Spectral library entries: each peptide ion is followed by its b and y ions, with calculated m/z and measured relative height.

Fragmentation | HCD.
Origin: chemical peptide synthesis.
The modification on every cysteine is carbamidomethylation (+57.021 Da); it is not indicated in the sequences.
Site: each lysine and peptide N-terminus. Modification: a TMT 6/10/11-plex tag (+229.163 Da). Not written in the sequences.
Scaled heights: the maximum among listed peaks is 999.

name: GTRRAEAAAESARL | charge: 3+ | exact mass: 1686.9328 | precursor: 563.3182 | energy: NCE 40
132.1019 | 224 y1
288.2030 | 61 y2
350.7244 | 224 b4++
386.2430 | 102 b5++
388.2393 | 122 b2
446.2722 | 673 y4
450.7643 | 448 b6++
486.2828 | 82 b7++
521.8014 | 183 b8++
544.3405 | 102 b3
572.8071 | 224 y11++
575.3148 | 204 y5
621.8412 | 795 b10++
646.3519 | 285 y6
665.3572 | 469 b11++
700.8758 | 999 b12++
717.3890 | 367 y7
788.4261 | 469 y8
917.4687 | 163 y9
988.5058 | 245 y10

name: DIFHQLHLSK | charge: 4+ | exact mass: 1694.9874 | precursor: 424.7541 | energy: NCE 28
288.6996 | 40 y3++
345.1971 | 220 b1
357.2290 | 100 y4++
364.5556 | 80 y7+++
371.7079 | 100 b4++
374.2082 | 200 b7+++
376.2757 | 280 y1
411.9029 | 30 b8+++
413.7710 | 40 y5++
435.7372 | 300 b5++
440.9136 | 80 b9+++
451.2731 | 60 y9+++
458.2812 | 240 b2
463.3078 | 999 y2
477.8003 | 80 y6++
492.2792 | 230 b6++
546.3298 | 200 y7++
560.8087 | 350 b7++
576.3918 | 180 y3
605.3496 | 270 b3
619.8640 | 50 y8++
742.4086 | 60 b4
870.4671 | 40 b5
983.5512 | 110 b6

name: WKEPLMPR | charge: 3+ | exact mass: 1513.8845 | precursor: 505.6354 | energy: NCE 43
175.1190 | 470 y1
272.1717 | 380 y2
307.1782 | 10 y5++
387.2574 | 310 b2++
403.2122 | 130 y3
416.2495 | 210 b1
451.7787 | 999 b3++
500.3050 | 490 b4++
516.2963 | 70 y4
550.3284 | 170 y7++
556.8470 | 549 b5++
613.3490 | 839 y5
622.3673 | 80 b6++
742.3916 | 90 y6
902.5500 | 20 b3

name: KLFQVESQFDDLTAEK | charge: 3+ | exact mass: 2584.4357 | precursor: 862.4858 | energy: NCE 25
294.2177 | 24 b1++
376.2757 | 333 y1
424.2939 | 95 b3++
488.3232 | 166 b4++
505.3183 | 428 y2
537.8574 | 309 b5++
576.3555 | 595 y3
587.4281 | 24 b1
602.3787 | 595 b6++
645.8947 | 190 b7++
648.3376 | 48 y9++
677.4031 | 904 y4
691.8537 | 24 y10++
709.9240 | 666 b8++
783.4583 | 595 b9++
790.4872 | 357 y5
840.9717 | 547 b10++
898.4852 | 999 b11++
905.5141 | 380 y6
955.0272 | 951 b12++
975.6392 | 48 b4
1005.5510 | 571 b13++
1020.5411 | 428 y7
1041.0696 | 238 b14++
1074.7075 | 48 b5
1105.5909 | 262 b15++
1167.6095 | 380 y8
1203.7501 | 95 b6
1290.7822 | 48 b7
1295.6681 | 95 y9
1382.7001 | 238 y10
1610.8112 | 24 y12

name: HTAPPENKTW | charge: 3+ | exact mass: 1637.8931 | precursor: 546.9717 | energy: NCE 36
184.1182 | 40 b1++
205.0972 | 80 y1
234.6420 | 90 b2++
270.1606 | 80 b3++
306.1448 | 80 y2
318.6870 | 50 b4++
367.2291 | 260 b1
468.2768 | 450 b2
502.2741 | 100 y6++
539.3139 | 999 b3
550.8005 | 300 y7++
636.3667 | 20 b4
663.4027 | 100 y3
667.3851 | 40 b8++
777.4457 | 240 y4
862.4620 | 20 b6
906.4882 | 130 y5
1003.5410 | 310 y6
1100.5938 | 20 y7